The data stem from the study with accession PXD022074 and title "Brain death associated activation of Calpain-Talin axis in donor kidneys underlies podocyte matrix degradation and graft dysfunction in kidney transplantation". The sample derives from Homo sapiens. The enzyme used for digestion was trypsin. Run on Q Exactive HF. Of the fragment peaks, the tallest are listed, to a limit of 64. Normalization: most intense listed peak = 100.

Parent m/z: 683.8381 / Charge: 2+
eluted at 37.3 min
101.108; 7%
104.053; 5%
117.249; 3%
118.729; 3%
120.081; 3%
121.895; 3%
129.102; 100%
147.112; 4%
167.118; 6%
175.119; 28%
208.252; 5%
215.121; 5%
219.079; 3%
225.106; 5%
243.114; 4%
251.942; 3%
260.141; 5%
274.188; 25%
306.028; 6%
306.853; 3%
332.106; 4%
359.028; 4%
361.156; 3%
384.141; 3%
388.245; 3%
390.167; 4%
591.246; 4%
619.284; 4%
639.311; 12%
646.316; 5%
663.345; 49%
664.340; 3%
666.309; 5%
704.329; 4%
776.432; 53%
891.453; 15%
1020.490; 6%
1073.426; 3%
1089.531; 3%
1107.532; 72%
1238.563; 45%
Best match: KMSEDLPYEVR (confidence 99%)
Mods: none
Formula: C59H95N15O20S
Calculated mass: 1365.6599 Da
Matched intensity: 64%
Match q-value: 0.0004
Protein match: Aspartoacylase (ASPA, P45381)
Position in protein: 81-91
Organism: Homo sapiens
Annotated peaks:
101.108; 7% <a1>
104.053; 5% <immonium M>
117.249; 3% <?>
118.729; 3% <?>
120.081; 3% <?>
121.895; 3% <?>
129.102; 100% <?>
147.112; 4% <?>
167.118; 6% <?>
175.119; 28% <y1>
208.252; 5% <?>
215.121; 5% <?>
219.079; 3% <internal-MS>
225.106; 5% <?>
243.114; 4% <b2-NH3>
251.942; 3% <?>
260.141; 5% <b2>
274.188; 25% <y2>
306.028; 6% <?>
306.853; 3% <?>
332.106; 4% <internal-SED>
359.028; 4% <?>
361.156; 3% <?>
384.141; 3% <?>
388.245; 3% <?>
390.167; 4% <internal-PYE>
591.246; 4% <b5>
619.284; 4% <?>
639.311; 12% <?>
646.316; 5% <y5-NH3>
663.345; 49% <y5>
664.340; 3% <?>
666.309; 5% <?>
704.329; 4% <b6>
776.432; 53% <y6>
891.453; 15% <y7>
1020.490; 6% <y8>
1073.426; 3% <?>
1089.531; 3% <y9-H2O>
1107.532; 72% <y9>
1238.563; 45% <y10>